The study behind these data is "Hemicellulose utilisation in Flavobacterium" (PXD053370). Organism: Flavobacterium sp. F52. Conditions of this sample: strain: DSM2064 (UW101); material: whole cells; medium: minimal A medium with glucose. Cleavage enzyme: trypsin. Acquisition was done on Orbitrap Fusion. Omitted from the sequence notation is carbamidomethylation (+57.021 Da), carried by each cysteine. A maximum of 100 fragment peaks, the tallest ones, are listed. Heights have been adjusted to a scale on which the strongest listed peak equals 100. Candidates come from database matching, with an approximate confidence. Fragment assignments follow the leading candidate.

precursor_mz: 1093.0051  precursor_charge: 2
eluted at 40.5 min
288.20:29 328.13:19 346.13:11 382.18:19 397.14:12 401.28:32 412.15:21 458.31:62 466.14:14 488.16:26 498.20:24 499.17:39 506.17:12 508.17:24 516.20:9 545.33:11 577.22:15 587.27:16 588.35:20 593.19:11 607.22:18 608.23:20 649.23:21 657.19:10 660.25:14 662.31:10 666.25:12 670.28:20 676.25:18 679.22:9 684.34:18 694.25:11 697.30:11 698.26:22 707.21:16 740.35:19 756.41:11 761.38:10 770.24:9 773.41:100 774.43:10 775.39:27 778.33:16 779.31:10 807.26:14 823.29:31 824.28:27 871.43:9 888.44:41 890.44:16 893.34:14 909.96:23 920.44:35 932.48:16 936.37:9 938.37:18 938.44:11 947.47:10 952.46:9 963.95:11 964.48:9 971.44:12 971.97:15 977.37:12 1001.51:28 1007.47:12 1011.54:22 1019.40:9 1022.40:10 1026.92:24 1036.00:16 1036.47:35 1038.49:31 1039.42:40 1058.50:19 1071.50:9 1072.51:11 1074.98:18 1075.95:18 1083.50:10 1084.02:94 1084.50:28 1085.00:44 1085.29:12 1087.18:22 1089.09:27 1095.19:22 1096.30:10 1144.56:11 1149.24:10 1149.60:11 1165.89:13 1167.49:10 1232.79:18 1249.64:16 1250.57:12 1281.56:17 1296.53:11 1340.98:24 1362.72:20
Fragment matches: y2 288.20; b4-H2O 328.13; b4 346.13; y3 401.28; y4 458.31; b5-H2O 488.16; b5 506.17; b6 607.22; a7 666.25; b7-H2O 676.25; b7 694.25; y7 773.41; b8 823.29; y8-NH3 871.43; y8 888.44; y16++ 920.44; b9 936.37; y17++ 963.95; y9 1001.51; b10-H2O 1019.40; y19++ 1036.00; p-H2O++ 1084.02; p-NH3++ 1084.50; p-NH3++ 13C 1085.00; y11 1249.64; y12 1362.72
Suggested sequence: NSGSCTSEITFLDGEEGILR
Probability correct: 99%
Precursor error: -2.2 ppm
Matched intensity: 38%
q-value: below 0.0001
Order taken from the database: S2-G3, T10-F11, G14-E16, L19-R20